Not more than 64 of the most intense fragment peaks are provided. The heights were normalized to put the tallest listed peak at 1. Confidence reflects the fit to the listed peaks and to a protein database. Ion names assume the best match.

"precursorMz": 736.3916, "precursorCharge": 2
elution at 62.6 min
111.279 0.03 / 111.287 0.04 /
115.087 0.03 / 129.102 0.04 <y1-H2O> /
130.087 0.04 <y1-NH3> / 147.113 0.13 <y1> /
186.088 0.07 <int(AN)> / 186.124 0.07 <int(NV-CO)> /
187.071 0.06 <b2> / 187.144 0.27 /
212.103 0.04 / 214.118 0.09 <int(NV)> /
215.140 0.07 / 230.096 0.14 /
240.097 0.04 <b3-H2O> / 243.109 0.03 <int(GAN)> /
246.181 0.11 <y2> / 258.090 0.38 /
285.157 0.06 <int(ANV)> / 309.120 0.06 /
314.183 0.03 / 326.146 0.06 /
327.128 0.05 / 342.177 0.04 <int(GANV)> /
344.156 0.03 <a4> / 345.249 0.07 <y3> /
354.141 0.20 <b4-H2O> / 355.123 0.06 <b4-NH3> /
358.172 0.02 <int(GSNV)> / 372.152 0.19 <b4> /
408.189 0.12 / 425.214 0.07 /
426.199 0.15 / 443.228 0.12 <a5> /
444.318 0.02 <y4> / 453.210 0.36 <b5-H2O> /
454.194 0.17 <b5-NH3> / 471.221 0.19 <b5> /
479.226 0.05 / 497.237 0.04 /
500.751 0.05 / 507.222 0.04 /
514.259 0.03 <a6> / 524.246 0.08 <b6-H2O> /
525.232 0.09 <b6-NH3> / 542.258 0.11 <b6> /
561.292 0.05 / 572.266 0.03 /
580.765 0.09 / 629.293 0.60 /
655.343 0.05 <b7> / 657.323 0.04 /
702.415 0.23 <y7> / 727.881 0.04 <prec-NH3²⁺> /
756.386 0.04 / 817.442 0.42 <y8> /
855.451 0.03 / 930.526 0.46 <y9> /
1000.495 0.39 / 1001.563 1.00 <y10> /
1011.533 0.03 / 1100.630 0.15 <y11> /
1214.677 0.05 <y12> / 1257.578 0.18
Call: EGANVALDGSNVVVK [99%]
Modified residues: none | Precursor mass error: +0.6 ppm | Explained intensity: 61% | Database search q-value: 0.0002 | Source protein: Probable methylmalonate-semialdehyde/malonate-semialdehyde dehydrogenase [acylating], mitochondrial (WBGene00108100, A0A2A6CZ33) | Location: 363-377 | Protein's organism: Pristionchus pacificus | Neutral mass: 1470.769 Da | Order not shown by the fragments: E1-G2, G9-N11

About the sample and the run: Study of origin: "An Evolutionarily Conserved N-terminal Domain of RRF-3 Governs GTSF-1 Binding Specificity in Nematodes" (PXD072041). The study covers Caenorhabditis briggsae and Pristionchus pacificus. The study tests whether the nematode GTSF-1 binds the RNA-dependent RNA polymerase RRF-3, rather than PIWI, across nematode species, and maps the binding domain. Immunoprecipitation with mass spectrometry of GTSF-1 from gravid adult lysates of C. briggsae and P. pacificus was compared with rabbit IgG control pull-downs or gtsf-1 deletion animals, with 4 biological replicates. Sample details: material: whole animals (gravid adults); genotype: wild type; treatment: IgG control (rabbit IgG); time: adult; extract: immunoprecipitation. The enzyme used for digestion was trypsin. The peptide ions were fragmented by HCD; the mass spectrometer was Q Exactive Plus.